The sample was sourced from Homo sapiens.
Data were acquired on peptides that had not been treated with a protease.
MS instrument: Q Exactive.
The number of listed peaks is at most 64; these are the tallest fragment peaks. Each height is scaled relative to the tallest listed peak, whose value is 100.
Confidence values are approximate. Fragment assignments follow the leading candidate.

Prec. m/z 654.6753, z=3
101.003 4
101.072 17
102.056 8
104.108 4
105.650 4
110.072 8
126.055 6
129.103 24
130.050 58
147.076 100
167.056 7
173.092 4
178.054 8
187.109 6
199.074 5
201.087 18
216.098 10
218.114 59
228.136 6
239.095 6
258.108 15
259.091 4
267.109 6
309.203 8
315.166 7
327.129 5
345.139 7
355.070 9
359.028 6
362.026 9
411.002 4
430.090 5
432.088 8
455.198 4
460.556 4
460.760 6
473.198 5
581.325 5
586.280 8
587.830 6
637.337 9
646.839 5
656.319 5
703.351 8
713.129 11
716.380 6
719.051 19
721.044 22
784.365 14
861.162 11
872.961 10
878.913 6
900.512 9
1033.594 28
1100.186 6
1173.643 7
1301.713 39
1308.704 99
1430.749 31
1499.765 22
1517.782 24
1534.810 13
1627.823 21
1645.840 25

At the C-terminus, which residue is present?
The residue is glutamine (Q).

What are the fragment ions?
y1 +Q (147.076) | y2 +A (218.114) | b2 +AT (173.092) | b9 (900.512) | b12 +SSV (1173.643) | b13 +Q (1301.713) | b14 +E (1430.749) | b15 +S (1517.782) | b16 +Q (1645.840) | b17^2 +V (872.961) | y1-17 (130.050) | y2-17 (201.087) | b5-18^2 (228.136) | b15-18 (1499.765) | b16-18 (1627.823) | internal SV (187.109) | internal SQ (216.098) | internal QE (258.108) | internal AKD (315.166) | internal QES-18 (327.129) | internal QES (345.139) | internal QESQ (473.198) | imm Q (101.072) | imm E (102.056)

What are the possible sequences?
ATKTAKDALSSVQESQVAQ 99%

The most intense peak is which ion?
m/z 147.076 is due to y1, that is, the last residue (Q), charge 1+.